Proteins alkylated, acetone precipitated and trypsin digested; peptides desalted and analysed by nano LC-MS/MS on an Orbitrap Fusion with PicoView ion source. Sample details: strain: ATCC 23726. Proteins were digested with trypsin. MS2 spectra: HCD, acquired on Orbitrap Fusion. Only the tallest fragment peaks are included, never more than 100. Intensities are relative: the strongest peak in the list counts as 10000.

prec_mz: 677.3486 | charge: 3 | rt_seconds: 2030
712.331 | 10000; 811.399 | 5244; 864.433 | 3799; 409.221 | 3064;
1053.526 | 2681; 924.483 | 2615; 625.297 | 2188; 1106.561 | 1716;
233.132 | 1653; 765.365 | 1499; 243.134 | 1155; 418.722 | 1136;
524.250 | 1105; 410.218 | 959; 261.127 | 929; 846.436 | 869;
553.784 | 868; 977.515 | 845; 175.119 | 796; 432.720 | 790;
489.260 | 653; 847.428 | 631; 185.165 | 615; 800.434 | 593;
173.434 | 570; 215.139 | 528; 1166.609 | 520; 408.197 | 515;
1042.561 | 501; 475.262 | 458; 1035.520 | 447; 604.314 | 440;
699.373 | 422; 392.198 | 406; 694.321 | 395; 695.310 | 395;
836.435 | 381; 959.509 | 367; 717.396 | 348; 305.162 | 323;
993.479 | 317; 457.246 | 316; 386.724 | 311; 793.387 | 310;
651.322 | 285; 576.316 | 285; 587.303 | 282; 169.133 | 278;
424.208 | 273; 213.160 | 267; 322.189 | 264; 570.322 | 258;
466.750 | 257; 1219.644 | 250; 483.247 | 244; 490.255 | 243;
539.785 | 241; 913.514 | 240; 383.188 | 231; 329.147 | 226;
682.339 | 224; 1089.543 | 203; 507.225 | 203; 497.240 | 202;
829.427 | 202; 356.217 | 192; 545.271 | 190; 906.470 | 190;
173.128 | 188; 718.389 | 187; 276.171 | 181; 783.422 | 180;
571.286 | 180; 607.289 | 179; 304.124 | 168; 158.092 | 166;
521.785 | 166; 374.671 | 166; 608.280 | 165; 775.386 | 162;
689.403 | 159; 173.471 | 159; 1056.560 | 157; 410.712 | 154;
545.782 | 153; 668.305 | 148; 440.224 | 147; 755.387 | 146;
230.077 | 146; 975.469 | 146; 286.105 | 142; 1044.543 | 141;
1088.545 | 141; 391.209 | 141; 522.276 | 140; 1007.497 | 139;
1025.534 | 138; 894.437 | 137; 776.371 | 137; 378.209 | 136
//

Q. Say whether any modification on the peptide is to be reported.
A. Yes. The peptide carries the following: oxidation on M1.

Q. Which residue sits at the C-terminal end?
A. R, arginine.

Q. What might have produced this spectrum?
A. M[Oxidation]IFKDNVLELVSTDSFR
Reliability: 99%

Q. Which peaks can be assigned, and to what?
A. 158.09 = y1-NH3 | 175.12 = y1 | 185.17 = internal VL-CO | 213.16 = internal VL | 215.14 = internal LE-CO | 230.08 = internal DN | 233.13 = a2 | 243.13 = internal LE | 261.13 = b2 | 276.17 = internal FK | 305.16 = y2-NH3 | 322.19 = y2 | 329.15 = internal DNV | 356.22 = internal LEL | 374.67 = b6-NH3(2+) | 383.19 = b6(2+) | 391.21 = y3-H2O | 392.20 = y3-NH3 | 408.20 = b3 | 409.22 = y3 | 424.21 = b7-NH3(2+) | 432.72 = b7(2+) | 457.25 = internal KDNV | 489.26 = b8(2+) | 507.23 = y4-NH3 | 524.25 = y4 | 545.27 = b9-NH3(2+) | 553.78 = b9(2+) | 607.29 = y5-H2O | 625.30 = y5 | 651.32 = b5 | 694.32 = y6-H2O | 712.33 = y6 | 765.37 = b6 | 793.39 = y7-H2O | 800.43 = b7-CH4SO | 811.40 = y7 | 836.44 = a7 | 864.43 = b7 | 906.47 = y8-H2O | 913.51 = b8-CH4SO | 924.48 = y8 | 959.51 = b8-H2O | 977.52 = b8 | 1035.52 = y9-H2O | 1042.56 = b9-CH4SO | 1053.53 = y9 | 1088.55 = b9-H2O | 1089.54 = b9-NH3 | 1106.56 = b9 | 1166.61 = y10 | 1219.64 = b10

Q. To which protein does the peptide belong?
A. DNA polymerase III, beta subunit (dnaN, D5RAM5), residues 155 to 171.

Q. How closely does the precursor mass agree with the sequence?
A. Error +2.4 ppm vs. calculated m/z 677.3470.

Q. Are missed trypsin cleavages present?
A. 1, namely after K4.

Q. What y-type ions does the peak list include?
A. y1, y2, y3, y4, y5, y6, y7, y8, y9 and y10.